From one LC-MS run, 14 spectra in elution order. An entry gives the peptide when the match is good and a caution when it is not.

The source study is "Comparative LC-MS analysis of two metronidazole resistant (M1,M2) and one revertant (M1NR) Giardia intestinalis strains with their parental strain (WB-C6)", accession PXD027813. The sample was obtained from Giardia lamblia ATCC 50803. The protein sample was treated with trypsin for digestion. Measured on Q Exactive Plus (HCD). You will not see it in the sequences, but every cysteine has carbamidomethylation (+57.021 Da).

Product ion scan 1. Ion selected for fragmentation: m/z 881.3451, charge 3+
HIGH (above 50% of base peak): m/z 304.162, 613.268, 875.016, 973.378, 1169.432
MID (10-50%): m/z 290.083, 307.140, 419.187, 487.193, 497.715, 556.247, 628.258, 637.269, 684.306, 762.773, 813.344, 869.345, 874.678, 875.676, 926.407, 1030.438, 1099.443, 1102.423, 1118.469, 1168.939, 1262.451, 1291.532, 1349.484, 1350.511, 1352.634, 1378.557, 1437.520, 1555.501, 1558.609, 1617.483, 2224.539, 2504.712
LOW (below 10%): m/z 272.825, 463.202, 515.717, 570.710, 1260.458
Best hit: RPPDESSSSSSSSSCECEAGHDER picked at isotope +2 90%
Calculated monoisotopic mass: 2639.0096 Da
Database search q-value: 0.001
Protein's organism: Giardia intestinalis
Order taken from the database: R1-S10, E23-R24
Matched peaks: y2 304.162; y3 419.187; y4 556.247; y5 613.268; y5++ 307.140; y6 684.306; y7 813.344; y8 973.378; y8++ 487.193; y9 1102.423; y10 1262.451; y11 1349.484; b10 1030.438; b10++ 515.717; b13 1291.532; b14 1378.557; b22++ 1168.939; b9-H2O++ 463.202; b13-H2O++ 637.269; prec-H2O+++ 874.678; prec-H2O+++ M+1 875.016; b22++ M+1 1169.432

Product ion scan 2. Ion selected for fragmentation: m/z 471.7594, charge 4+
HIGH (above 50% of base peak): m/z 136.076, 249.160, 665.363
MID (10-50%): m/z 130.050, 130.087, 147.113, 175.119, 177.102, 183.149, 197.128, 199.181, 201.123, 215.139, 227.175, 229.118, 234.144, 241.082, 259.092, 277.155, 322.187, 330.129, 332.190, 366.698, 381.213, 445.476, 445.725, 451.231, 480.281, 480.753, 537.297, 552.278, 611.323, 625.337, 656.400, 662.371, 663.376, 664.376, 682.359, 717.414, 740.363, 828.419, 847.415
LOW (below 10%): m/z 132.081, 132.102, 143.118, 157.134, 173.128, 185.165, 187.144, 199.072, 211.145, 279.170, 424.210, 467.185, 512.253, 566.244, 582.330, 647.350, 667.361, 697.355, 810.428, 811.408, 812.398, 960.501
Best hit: DIKPENILLDDKDNLK picked at isotope +1 90%
Calculated monoisotopic mass: 1882.0048 Da
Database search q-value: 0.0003
Protein's organism: Giardia intestinalis
Order taken from the database: D1-I2, K3-N6, D11-L15
Matched peaks: y1 147.113; y6++ 366.698; y7 847.415; y7++ 424.210; y8 960.501; y8++ 480.753; y9++ 537.297; b2 229.118; b6 697.355; b7 810.428; y1-NH3 130.087; a2 201.123

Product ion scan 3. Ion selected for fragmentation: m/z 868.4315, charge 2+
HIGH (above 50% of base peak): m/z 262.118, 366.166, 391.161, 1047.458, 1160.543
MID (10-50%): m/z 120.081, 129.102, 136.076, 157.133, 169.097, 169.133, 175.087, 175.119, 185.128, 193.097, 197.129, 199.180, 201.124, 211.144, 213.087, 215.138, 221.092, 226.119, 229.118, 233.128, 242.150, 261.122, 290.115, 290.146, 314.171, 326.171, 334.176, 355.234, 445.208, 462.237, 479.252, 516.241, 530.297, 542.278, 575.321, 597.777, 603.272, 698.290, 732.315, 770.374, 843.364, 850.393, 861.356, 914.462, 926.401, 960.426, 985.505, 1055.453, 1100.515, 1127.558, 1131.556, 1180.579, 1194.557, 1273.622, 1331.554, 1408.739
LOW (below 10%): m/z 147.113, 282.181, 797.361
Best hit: GYLQIISVEESPEDR picked at isotope +1 99%
Calculated monoisotopic mass: 1733.8472 Da
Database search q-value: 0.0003
Protein's organism: Giardia intestinalis
Order taken from the database: G1-Y2, P12-E13
Matched peaks: y1 175.119; y2 290.146; y4 516.241; y5 603.272; y6 732.315; y7 861.356; y8 960.426; y9 1047.458; y10 1160.543; y11 1273.622; b2 221.092; b3 334.176; b4 462.237; b5 575.321; b4-NH3 445.208; a2 193.097; int. IS 201.124; int. VE 229.118; int. LQ 242.150; int. LQI 355.234; immonium Y 136.076

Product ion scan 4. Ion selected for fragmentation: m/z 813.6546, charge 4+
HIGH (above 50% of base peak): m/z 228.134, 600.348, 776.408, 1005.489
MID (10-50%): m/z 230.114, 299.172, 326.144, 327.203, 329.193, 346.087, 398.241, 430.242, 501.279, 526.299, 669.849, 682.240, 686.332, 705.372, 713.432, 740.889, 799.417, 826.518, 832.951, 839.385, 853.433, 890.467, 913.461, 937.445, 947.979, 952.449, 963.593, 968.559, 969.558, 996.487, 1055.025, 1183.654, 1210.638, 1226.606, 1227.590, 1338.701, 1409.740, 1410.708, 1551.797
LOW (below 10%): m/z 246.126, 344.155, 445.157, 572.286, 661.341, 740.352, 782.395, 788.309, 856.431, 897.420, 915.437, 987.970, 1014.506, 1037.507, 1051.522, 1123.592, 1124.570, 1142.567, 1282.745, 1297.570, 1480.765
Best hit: VQVAQCIGGTQVDDDIAAAQSCHLIVATPGR picked at isotope +1 99%
Calculated monoisotopic mass: 3249.5870 Da
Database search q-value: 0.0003
Protein's organism: Giardia intestinalis
Order taken from the database: V1-Q2, C22-H23, P29-R31
Matched peaks: y3 329.193; y4 430.242; y5 501.279; y6 600.348; y7 713.432; y8 826.518; y10 1123.592; y11 1210.638; y12 1338.701; y12++ 669.849; y13 1409.740; y13++ 705.372; y14 1480.765; y14++ 740.889; y15 1551.797; y15++ 776.408; y16++ 832.951; y17++ 890.467; y18++ 947.979; y19++ 1005.489; y20++ 1055.025; y24++ 1226.606; b2 228.134; b3 327.203; b4 398.241; b5 526.299; b6 686.332; b7 799.417; b8 856.431; b9 913.461; b10 1014.506; b11 1142.567; y12-NH3++ 661.341; b7-NH3 782.395; b10-H2O 996.487; int. TQ 230.114; int. QVA 299.172; int. GGTQ 344.155; int. DDD 346.087; int. VDDD 445.157

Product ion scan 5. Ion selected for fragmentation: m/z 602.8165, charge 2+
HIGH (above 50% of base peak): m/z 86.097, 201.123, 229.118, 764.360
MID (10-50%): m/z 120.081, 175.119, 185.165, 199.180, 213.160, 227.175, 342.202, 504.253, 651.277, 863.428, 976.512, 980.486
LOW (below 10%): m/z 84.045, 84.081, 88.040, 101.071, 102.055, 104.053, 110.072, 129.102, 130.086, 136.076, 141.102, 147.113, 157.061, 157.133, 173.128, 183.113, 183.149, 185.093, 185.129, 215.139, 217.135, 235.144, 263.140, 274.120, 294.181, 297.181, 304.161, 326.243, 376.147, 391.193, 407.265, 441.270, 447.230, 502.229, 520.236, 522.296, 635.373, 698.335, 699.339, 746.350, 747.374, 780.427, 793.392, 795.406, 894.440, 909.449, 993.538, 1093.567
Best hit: DILVLMESER 99%
Calculated monoisotopic mass: 1203.6169 Da
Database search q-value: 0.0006
Protein's organism: Giardia intestinalis
Termini: one end was not made by the enzyme
Order taken from the database: D1-I2
Matched peaks: y1 175.119; y2 304.161; y3 391.193; y4 520.236; y5 651.277; y6 764.360; y7 863.428; y8 976.512; b2 229.118; b3 342.202; b4 441.270; y4-H2O 502.229; y6-H2O 746.350; a1 88.040; a2 201.123; int. LV-CO 185.165; int. IL-CO 199.180; int. LV 213.160; int. IL 227.175; int. ILV 326.243; immonium E-H2O 84.045; immonium L/I 86.097; immonium E 102.055; immonium M 104.053

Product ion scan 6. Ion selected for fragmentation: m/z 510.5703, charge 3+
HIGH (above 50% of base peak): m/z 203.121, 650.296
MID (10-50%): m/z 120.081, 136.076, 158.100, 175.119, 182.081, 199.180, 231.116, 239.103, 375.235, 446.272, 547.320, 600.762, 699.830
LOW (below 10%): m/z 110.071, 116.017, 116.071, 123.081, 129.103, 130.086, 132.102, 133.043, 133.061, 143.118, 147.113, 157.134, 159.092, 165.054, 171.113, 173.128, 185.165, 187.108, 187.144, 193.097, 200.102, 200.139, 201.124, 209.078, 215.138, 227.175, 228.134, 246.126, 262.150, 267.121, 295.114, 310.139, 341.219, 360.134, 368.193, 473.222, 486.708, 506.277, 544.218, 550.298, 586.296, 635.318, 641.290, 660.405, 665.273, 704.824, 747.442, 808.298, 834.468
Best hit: MVVLDEADEMLSR, carrying a sodium ion in place of a proton (+21.982 Da) at an undetermined site 90%
Protein's organism: Giardia intestinalis
Matched peaks: y1 175.119; y2 262.150; y3 375.235; y4 506.277; y5 635.318; y8++ 486.708; y9++ 544.218; y10++ 600.762; y11++ 650.296; y12++ 699.830; b2 231.116; y11-H2O++ 641.290; a2 203.121; int. LS-CO 173.128; int. LS 201.124

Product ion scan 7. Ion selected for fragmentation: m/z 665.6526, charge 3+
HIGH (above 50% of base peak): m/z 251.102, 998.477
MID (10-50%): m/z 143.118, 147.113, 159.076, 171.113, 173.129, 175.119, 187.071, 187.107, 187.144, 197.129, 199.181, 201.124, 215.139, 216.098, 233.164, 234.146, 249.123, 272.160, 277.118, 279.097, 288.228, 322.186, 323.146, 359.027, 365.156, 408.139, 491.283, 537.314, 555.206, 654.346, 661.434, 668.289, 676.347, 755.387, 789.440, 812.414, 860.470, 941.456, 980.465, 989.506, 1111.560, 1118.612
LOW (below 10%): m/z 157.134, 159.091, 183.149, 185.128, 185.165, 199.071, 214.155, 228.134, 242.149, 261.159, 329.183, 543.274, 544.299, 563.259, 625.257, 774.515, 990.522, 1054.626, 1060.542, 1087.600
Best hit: DYEFISQIGEGTYGTVSK picked at isotope +1 99%
Calculated monoisotopic mass: 1992.9317 Da
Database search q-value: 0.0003
Protein's organism: Giardia intestinalis
Order taken from the database: D1-Y2, S6-Q7, G14-V16
Matched peaks: y1 147.113; y2 234.146; y5 491.283; y6 654.346; y7 755.387; y8 812.414; y9 941.456; y10 998.477; y11 1111.560; b2 279.097; b3 408.139; b4 555.206; b5 668.289; y10-H2O 980.465; a2 251.102; int. IG-CO 143.118; int. GT 159.076; int. IG 171.113; int. IS-CO 173.129; int. GE 187.071; int. VS 187.107; int. IS 201.124; int. QI-CO 214.155; int. SQ 216.098; int. FI-CO 233.164; int. QI 242.149; int. EF-CO 249.123; int. FI 261.159; int. EF 277.118; int. ISQ 329.183

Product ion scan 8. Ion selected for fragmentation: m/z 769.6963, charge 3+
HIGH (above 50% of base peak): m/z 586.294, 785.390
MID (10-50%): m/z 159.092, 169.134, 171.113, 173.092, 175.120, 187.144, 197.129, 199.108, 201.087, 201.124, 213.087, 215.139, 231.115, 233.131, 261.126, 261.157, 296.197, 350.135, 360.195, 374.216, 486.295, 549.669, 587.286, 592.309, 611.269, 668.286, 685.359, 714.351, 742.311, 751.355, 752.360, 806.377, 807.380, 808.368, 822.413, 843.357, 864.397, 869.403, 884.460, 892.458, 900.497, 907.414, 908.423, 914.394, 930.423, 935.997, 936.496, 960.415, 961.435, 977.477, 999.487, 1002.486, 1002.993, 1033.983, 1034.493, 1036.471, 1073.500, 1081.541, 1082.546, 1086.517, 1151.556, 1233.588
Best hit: M(+15.99)IVPEVDCIFSDVAQPDQAR picked at isotope +1 99%
Calculated monoisotopic mass: 2305.0719 Da
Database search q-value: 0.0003
Order taken from the database: M1-I2, P4-E5, D7-C8, Q15-D17, Q18-A19
Matched peaks: y1 175.120; y3 374.216; y6 714.351; y7 785.390; y8 884.460; y9 999.487; y10 1086.517; y11 1233.588; b2 261.126; b3 360.195; b5 586.294; b6 685.359; b8 960.415; b9 1073.500; b2-CH4SO 197.129; b3-CH4SO 296.197; a2 233.131; int. FSD 350.135

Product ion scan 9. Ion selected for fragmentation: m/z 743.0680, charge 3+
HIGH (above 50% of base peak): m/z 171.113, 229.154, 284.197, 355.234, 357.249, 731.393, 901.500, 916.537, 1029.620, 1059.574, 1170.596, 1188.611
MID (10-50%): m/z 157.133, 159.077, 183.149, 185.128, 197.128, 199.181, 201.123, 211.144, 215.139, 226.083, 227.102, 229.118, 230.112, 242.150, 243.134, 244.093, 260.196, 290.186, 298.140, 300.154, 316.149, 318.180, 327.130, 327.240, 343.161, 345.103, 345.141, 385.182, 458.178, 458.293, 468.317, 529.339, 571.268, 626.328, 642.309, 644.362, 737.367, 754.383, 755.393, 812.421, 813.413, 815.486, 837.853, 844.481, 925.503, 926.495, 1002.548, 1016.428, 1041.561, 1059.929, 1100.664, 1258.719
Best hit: AVLAIDGGDLIEGTGLSDATPIK picked at isotope +1 99%
Calculated monoisotopic mass: 2225.1791 Da
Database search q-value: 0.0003
Protein's organism: Giardia intestinalis
Order taken from the database: A1-V2, D6-D9, I22-K23
Matched peaks: y2 260.196; y3 357.249; y4 458.293; y5 529.339; y6 644.362; y7 731.393; y8 844.481; y9 901.500; y10 1002.548; y11 1059.574; y12 1188.611; b2 171.113; b3 284.197; b4 355.234; b5 468.317; b9 812.421; b10 925.503; y11-H2O 1041.561; y12-H2O 1170.596; y17-H2O++ 813.413; a4 327.240; int. LA-CO 157.133; int. GT 159.077; int. PI-CO 183.149; int. LA 185.128; int. LS 201.123; int. PI 211.144; int. IE-CO 215.139; int. ID 229.118; int. IE 243.134; int. LSD-H2O 298.140; int. AID 300.154; int. LSD 316.149; int. IDGG 343.161; int. DGGD 345.103; int. EGTG 345.141

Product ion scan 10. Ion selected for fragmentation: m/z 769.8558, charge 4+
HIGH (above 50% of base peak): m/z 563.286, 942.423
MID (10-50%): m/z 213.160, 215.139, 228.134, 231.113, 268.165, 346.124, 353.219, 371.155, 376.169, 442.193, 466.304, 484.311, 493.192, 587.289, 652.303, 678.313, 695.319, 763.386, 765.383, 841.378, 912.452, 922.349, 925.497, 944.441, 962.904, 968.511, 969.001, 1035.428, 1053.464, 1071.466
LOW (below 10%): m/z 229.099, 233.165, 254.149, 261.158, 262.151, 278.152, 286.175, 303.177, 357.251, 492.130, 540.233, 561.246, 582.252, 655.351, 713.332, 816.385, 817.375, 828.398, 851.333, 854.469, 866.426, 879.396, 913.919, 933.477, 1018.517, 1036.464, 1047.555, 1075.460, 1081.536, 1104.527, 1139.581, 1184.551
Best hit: VIISAPSADAPMFVCGCNLETYDPSTMK picked at isotope +2 90%
Calculated monoisotopic mass: 3073.3905 Da
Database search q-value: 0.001
Order taken from the database: V1-I2, I3-A5, P6-D9, P11-N18, P24-T26, M27-K28
Matched peaks: y2 278.152; y5 563.286; y6 678.313; y7 841.378; y8 942.423; y9 1071.466; y10 1184.551; y18++ 1075.460; b2 213.160; b5 484.311; b9 854.469; b10 925.497; y9-H2O 1053.464; b5-H2O 466.304; int. PSAD 371.155; int. PMF 376.169; int. PSADA 442.193; int. CGCN 492.130

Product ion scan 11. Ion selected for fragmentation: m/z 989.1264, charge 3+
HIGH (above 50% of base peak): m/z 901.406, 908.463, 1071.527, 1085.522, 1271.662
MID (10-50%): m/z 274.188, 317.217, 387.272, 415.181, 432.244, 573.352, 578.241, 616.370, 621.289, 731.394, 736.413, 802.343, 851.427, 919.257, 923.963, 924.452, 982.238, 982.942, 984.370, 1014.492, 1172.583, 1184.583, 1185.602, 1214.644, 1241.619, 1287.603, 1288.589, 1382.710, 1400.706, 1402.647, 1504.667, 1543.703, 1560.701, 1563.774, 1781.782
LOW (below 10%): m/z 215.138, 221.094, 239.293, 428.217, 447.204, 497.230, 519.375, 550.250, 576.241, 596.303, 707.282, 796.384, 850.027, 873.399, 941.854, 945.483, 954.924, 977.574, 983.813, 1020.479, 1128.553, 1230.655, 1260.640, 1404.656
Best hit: YDDLSHAVLAVGYGTDDTYGDYWIVR picked at isotope +1 99%
Calculated monoisotopic mass: 2963.3614 Da
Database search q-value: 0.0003
Protein's organism: Giardia intestinalis
Order taken from the database: Y1-A7, G14-D16, G20-D21, V25-R26
Matched peaks: y2 274.188; y3 387.272; y4 573.352; y5 736.413; y7 908.463; y8 1071.527; y9 1172.583; y10 1287.603; y13 1560.701; b7 802.343; b8 901.406; b9 1014.492; b10 1085.522; b11 1184.583; b12 1241.619; int. GY 221.094

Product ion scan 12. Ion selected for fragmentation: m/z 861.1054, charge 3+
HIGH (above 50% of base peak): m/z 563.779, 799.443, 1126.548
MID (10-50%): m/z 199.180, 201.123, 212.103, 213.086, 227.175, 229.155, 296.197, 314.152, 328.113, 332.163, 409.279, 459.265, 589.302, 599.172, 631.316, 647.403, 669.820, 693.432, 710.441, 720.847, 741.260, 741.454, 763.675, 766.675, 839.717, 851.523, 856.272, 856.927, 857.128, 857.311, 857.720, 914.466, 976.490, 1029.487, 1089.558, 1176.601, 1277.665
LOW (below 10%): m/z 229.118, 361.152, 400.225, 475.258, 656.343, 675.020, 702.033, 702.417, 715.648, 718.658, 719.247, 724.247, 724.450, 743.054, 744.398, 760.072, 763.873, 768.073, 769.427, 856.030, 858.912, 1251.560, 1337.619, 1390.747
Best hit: ILLSICSLLDDPNPDDPLNSAAAR picked at isotope +1 90%
Calculated monoisotopic mass: 2579.2901 Da
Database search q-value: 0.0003
Protein's organism: Giardia intestinalis
Order taken from the database: L3-D11, P12-N13, P17-L18, S20-R24
Matched peaks: y5 475.258; y6 589.302; y8 799.443; y8++ 400.225; y9 914.466; y10 1029.487; y11 1126.548; y11++ 563.779; y13 1337.619; b2 227.175; b4-H2O 409.279; b7-H2O 769.427; a2 199.180; int. DDP 328.113; int. SIC 361.152

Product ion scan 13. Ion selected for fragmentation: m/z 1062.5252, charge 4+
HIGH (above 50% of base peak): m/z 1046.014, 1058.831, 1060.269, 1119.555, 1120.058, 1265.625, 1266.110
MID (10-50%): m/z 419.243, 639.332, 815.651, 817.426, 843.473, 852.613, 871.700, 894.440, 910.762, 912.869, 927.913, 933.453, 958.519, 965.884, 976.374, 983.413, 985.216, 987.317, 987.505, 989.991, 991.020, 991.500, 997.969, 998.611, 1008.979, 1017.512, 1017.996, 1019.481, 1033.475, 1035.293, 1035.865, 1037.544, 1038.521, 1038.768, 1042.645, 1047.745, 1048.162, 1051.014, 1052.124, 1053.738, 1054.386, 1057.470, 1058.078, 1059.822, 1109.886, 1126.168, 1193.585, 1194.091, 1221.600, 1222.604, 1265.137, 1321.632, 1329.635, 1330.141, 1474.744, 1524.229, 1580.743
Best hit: LQISTSLNEVLDCIESGFFGGLDDYNTHFKPLVDMIR picked at isotope +3 80%
Matched peaks: y3 419.243; y7 843.473; y13++ 817.426; y17++ 1017.512; y18++ 1046.014; y19++ 1119.555; y21++ 1221.600; y22++ 1265.137; y23++ 1329.635; y17-NH3++ 1008.979; y19++ M+1 1120.058; y23++ M+1 1330.141

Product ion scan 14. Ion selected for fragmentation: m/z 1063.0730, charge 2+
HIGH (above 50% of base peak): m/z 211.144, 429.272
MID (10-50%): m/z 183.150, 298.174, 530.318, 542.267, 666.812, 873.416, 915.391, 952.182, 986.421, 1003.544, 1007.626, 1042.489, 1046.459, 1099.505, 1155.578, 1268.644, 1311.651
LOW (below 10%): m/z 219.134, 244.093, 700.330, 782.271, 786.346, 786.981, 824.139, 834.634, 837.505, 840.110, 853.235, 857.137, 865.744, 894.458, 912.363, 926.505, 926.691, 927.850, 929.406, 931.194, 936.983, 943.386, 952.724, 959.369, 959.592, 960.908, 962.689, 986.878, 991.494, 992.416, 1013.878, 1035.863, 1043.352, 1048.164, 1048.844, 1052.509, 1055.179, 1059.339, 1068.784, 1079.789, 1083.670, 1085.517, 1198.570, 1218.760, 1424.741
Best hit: DQAGSGAINDILLLDVTPLSL 90%
Calculated monoisotopic mass: 2124.1314 Da
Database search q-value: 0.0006
Protein's organism: Giardia intestinalis
Termini: one end was not made by the enzyme
Order taken from the database: D1-Q2, A3-I8, N9-D10, L14-V16, P18-L19, S20-L21
Matched peaks: y2 219.134; y4 429.272; y5 530.318; y10 1083.670; b2 244.093; b8 700.330; b10 929.406; b11 1042.489; b12 1155.578; b13 1268.644; b10-NH3 912.363; int. VTP 298.174